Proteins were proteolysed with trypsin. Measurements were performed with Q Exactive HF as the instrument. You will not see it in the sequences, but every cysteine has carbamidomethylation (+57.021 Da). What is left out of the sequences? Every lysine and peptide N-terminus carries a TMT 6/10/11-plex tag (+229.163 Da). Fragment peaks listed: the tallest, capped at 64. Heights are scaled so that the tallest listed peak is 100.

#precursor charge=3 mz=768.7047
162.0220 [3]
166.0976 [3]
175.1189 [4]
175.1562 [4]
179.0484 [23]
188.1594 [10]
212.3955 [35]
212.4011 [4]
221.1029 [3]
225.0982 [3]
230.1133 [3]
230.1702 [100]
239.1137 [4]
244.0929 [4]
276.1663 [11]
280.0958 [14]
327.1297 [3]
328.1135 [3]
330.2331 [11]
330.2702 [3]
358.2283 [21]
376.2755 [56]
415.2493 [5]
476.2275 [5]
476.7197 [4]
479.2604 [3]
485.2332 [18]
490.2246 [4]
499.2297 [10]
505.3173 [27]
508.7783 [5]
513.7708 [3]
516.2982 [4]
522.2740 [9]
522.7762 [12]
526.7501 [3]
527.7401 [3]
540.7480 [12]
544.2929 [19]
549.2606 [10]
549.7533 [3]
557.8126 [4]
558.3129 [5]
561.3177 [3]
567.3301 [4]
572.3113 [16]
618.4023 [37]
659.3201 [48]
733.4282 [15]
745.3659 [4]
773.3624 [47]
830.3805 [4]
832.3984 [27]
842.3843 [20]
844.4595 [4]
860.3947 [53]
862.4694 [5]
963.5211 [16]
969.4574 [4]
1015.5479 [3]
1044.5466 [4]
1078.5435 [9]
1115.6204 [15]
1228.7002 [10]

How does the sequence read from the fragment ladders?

Converting the precursor at m/z 768.7047 (3+) to neutral mass gives 2303.092 Da.

y series (read from the C-terminus; start 19.018, water plus a proton):
y1 376.2755: +357.2577 = K(+229.16)
y2 505.3173: +129.0418 = E
y3 618.4023: +113.0850 = L/I
y4 733.4282: +115.0259 = D
y5 862.4694: +129.0412 = E
y6 963.5211: +101.0517 = T
y7 1078.5435: +115.0224 = D
From: last y ion; to: whole peptide (MH+); difference: 1225.56 = an unresolved gap

b ions in order from the N-terminus, measured from a proton (1.007):
b1 358.2283: +357.2210 = Q with the terminal +229.16
b2 415.2493: +57.0210 = G
b3 544.2929: +129.0436 = E
b4 659.3201: +115.0272 = D
b5 773.3624: +114.0423 = N
b6 860.3947: +87.0323 = S

Between the cleavages of b 860.3947 and y 1078.5435, by the precursor mass: 366.17 = an unresolved gap

Combined: QGEDNS(366.17 Da)DTEDLEK. These steps give only the mass of each gap. Mass does not tell L from I, so L stands for either.

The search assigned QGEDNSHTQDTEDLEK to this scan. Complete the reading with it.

The gap of 366.17 is HTQ, calculated 366.165.
Total: 2303.092 Da calculated, 2303.092 Da from the precursor.

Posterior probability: 99%
Fragment assignments:
230.17 whole tag
376.28 y_1
860.39 b_6
659.32 b_4
773.36 b_5
618.40 y_3
832.40 a_6
505.32 y_2
358.23 b_1
842.38 b_6-H2O
544.29 b_3
963.52 y_6
733.43 y_4
540.75 b_8-H2O 2+
330.23 a_1
499.23 b_7 2+
1078.54 y_7
862.47 y_5
415.25 b_2
844.46 y_5-H2O
745.37 a_5
239.11 internal-HT
490.22 b_7-H2O 2+
244.09 internal-QD
516.30 a_3
230.11 internal-TQ
549.75 b_8 2+
221.10 internal-HT-H2O
225.10 internal-SH